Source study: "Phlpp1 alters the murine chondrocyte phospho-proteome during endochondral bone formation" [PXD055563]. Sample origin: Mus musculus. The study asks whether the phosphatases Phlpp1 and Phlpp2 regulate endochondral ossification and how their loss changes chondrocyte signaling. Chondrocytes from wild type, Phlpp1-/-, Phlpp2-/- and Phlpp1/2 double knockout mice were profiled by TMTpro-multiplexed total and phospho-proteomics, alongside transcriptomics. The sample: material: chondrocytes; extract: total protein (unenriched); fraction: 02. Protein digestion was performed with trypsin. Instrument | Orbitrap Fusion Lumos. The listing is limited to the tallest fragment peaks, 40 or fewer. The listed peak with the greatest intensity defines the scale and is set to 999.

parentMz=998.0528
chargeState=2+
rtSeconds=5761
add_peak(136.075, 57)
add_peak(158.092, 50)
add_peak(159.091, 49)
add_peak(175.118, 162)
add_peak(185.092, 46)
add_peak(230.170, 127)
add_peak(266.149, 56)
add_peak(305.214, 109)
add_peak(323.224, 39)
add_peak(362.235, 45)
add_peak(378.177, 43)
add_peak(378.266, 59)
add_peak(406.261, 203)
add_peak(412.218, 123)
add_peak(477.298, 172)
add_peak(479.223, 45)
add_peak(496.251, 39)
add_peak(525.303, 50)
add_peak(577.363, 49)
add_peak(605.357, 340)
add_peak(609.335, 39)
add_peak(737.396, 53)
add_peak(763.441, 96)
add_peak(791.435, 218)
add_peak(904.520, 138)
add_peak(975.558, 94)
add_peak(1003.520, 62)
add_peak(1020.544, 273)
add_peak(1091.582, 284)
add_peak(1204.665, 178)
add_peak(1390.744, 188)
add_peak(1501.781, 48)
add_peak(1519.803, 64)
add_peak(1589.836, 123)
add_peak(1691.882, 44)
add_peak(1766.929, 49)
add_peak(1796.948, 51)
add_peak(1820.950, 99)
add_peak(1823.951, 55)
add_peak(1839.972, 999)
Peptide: [TMTpro]-TAQWIAPSVQLTGYR
Probability: 99%
Modifications: a TMTpro tag on the N-terminus; Precursor mass error: +0.0 ppm; Intensity explained: 68%; Backbone bonds with an ion: 10 of 14; Measured neutral mass: 1994.091 Da
Annotation: 136.08 is imm Y | 158.09 is y1-NH3 | 159.09 is imm W | 175.12 is y1 | 185.09 is int(PS) | 305.21 is tag ion | 378.18 is y3-NH3 | 378.27 is a1 | 406.26 is b1 | 412.22 is int(PSVQ) | 477.30 is b2 | 479.22 is y4-NH3 | 496.25 is y4 | 525.30 is int(PSVQL) | 577.36 is a3 | 605.36 is b3 | 609.34 is y5 | 737.40 is y6 | 763.44 is a4 | 791.44 is b4 | 904.52 is b5 | 975.56 is b6 | 1003.52 is y9-NH3 | 1020.54 is y9 | 1091.58 is y10 | 1204.67 is y11 | 1390.74 is y12 | 1501.78 is y13-NH3 | 1589.84 is y14